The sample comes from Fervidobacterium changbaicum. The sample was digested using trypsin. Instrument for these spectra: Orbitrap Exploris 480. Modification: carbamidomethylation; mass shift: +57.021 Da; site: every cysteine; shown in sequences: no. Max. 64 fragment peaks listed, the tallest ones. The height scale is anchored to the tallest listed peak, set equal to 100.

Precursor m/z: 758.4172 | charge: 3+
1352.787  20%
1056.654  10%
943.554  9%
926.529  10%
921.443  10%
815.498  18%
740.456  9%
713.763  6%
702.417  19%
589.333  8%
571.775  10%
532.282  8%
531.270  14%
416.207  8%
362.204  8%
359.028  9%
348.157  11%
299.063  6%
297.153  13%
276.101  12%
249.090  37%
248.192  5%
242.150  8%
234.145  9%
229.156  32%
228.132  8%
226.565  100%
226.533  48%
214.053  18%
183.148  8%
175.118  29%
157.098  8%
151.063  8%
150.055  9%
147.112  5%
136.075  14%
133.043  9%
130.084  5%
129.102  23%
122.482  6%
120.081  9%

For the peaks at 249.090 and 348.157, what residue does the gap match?
Gap 99.067: valine (V), residue mass 99.068.

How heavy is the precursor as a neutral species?
Mass (neutral) 2272.230 Da, computed as (m/z − 1.00728) × 3.

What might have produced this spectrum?
TM[Oxidation]VANM[Oxidation]KLPAQLQLLNIQSK
Conf.: confident, 99%
Also possible: none found

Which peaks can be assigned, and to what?
b2 at 249.090 | y1-H2O at 129.102 | y12 at 1352.787 | y6 at 702.417 | y7 at 815.498 | PAQ internal at 297.153 | b3 at 348.157 | y8-NH3 at 926.529 | b8 at 921.443 | y9 at 1056.654 | y8 at 943.554 | y2 at 234.145 | y5 at 589.333 | y3 at 362.204 | y1-NH3 at 130.084 | y1 at 147.112

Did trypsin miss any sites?
1 skipped, after K7.

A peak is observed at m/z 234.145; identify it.
The ion y2 accounts for m/z 234.145: the last 2 residues (SK), charge 1+.

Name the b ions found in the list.
b2, b3 and b8.